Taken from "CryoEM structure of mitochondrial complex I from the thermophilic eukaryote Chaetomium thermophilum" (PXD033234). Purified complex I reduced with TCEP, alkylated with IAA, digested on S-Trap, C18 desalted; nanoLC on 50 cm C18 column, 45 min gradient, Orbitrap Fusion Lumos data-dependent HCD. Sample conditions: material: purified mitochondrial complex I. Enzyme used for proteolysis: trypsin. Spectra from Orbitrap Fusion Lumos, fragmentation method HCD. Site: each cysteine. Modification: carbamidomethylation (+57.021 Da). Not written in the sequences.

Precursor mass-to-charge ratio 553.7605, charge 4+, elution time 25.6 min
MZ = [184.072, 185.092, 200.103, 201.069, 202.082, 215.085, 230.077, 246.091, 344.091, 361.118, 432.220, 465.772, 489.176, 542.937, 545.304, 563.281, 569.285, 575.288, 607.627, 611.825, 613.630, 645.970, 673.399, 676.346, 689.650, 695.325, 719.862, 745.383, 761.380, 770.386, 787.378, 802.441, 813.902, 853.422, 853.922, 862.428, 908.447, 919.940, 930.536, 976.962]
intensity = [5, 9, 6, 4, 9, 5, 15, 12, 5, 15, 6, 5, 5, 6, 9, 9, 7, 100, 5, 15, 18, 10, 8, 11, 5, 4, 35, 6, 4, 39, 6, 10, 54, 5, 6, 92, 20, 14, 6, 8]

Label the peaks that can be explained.
432.220 is y3 +QER | 545.304 is y4 +L | 673.399 is y5 +K | 802.441 is y6 +E | 930.536 is y7 +K | 465.772 is y7++ | 611.825 is y9++ +YE | 676.346 is y10++ +E | 719.862 is y11++ +S | 770.386 is y12++ +T | 813.902 is y13++ +S | 542.937 is y13+++ | 862.428 is y14++ +P | 575.288 is y14+++ | 919.940 is y15++ +D | 613.630 is y15+++ | 976.962 is y16++ +N | 695.325 is y17+++ +M | 489.176 is b5 | 761.380 is y12-H2O++ | 853.422 is y14-H2O++ | 853.922 is y14-NH3++ | 185.092 is internal-PS | 202.082 is internal-ND-CO | 230.077 is internal-ND | 246.091 is internal-MN | 361.118 is internal-MND

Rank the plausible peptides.
- GAMNDPSTSEYEKEKLQER | 0.99

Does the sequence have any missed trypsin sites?
2 skipped, after K13 and K15.

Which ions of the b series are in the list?
b5.

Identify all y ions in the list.
y3, y4, y5, y6, y7, y9, y10, y11, y12, y13, y14, y15, y16 and y17.

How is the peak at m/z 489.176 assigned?
Assignment for m/z 489.176: b5, i.e. the first 5 residues (GAMND), charge 1+.